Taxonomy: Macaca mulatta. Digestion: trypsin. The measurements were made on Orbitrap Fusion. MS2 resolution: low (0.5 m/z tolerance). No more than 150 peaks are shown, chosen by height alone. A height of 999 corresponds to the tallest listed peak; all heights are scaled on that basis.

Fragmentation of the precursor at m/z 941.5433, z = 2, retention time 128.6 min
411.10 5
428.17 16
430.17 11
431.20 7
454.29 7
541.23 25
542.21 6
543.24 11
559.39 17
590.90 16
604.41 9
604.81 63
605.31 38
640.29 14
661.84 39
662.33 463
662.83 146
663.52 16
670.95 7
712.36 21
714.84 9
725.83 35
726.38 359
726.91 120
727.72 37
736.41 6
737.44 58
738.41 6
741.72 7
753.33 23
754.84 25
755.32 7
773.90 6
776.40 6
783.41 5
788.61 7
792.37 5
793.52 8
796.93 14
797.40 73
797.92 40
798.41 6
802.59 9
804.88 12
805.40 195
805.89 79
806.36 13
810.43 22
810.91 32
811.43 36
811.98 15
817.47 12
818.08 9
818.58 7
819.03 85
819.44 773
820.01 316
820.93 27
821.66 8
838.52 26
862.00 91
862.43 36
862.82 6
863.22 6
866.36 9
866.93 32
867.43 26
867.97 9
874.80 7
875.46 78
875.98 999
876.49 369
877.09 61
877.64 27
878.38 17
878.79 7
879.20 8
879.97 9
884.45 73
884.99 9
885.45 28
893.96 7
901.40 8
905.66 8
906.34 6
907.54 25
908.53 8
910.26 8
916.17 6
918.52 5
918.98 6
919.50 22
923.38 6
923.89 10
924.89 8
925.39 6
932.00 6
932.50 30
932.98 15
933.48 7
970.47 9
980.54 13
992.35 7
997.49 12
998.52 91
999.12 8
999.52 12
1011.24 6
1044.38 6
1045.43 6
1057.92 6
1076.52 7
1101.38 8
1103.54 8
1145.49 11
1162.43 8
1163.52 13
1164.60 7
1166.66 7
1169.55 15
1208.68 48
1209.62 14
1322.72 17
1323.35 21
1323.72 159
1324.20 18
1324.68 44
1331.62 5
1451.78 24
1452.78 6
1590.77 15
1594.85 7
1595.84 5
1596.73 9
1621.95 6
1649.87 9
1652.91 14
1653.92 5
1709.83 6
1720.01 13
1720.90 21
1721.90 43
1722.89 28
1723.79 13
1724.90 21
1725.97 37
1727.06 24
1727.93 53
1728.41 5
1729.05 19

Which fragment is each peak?
884.45 [y7], 737.44 [b1], 838.52 [b2], 998.52 [b3], 1208.68 [b5], 604.81 [b5++], 1323.72 [b6], 662.33 [b6++], 1451.78 [b7], 726.38 [b7++], 819.44 [b8++], 875.98 [b9++], 541.23 [y4-H2O], 867.43 [y7-NH3], 932.50 [parent-H2O++], 738.41 [b1 M+1], 1209.62 [b5 M+1], 1452.78 [b7 M+1]

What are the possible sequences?
[TMTpro]-K[TMTpro]TC[Carbamidomethyl]PIDQWIL 0.99

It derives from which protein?
Beta-microseminoprotein (MSMB, P25142), residues 105 to 114; number of other genes with the same peptide: 1.